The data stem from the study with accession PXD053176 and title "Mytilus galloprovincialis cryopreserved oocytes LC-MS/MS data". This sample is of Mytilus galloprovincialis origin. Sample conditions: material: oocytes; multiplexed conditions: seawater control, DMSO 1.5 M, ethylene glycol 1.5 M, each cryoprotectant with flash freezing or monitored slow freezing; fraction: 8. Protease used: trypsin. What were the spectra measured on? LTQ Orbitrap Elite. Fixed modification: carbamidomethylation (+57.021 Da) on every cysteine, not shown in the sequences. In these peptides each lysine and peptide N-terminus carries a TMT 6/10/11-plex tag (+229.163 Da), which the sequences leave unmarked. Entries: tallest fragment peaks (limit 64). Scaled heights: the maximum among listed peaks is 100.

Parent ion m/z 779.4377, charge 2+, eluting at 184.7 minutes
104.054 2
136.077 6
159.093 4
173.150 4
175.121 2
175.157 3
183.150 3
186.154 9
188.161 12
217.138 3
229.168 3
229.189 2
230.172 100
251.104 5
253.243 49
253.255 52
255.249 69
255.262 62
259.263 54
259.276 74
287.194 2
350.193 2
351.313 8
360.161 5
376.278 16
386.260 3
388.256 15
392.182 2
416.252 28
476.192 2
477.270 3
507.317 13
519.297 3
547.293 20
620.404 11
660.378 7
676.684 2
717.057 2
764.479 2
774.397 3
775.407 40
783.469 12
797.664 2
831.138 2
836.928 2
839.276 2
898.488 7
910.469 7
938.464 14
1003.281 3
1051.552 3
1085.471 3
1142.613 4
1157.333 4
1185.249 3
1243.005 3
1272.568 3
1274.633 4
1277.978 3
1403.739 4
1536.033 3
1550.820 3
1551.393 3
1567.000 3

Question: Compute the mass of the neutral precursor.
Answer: The neutral mass is 1556.861 Da, from (m/z − 1.00728) × 2.

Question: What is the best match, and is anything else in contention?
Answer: WMLDYLMK
P(correct): 0.99

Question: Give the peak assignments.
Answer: 104.054 imm(M), 136.077 imm(Y), 159.093 imm(W), 230.172 whole tag, 360.161 int MLD, 376.278 y1, 388.256 a1, 392.182 int LDY, 416.252 b1, 507.317 y2, 519.297 a2, 547.293 b2, 620.404 y3, 660.378 b3, 775.407 b4, 783.469 y4, 898.488 y5, 910.469 a5, 938.464 b5, 1051.552 b6, 1142.613 y7

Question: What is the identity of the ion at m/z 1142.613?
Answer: m/z 1142.613 corresponds to y7, i.e. the last 7 residues (MLDYLMK), charge 1+.

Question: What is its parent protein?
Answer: Vitellogenin (MGAL_10B083961, A0A8B6F3S5), residues 107 to 114.

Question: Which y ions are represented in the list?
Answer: y1, y2, y3, y4, y5 and y7.

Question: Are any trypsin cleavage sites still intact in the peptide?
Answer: No missed sites.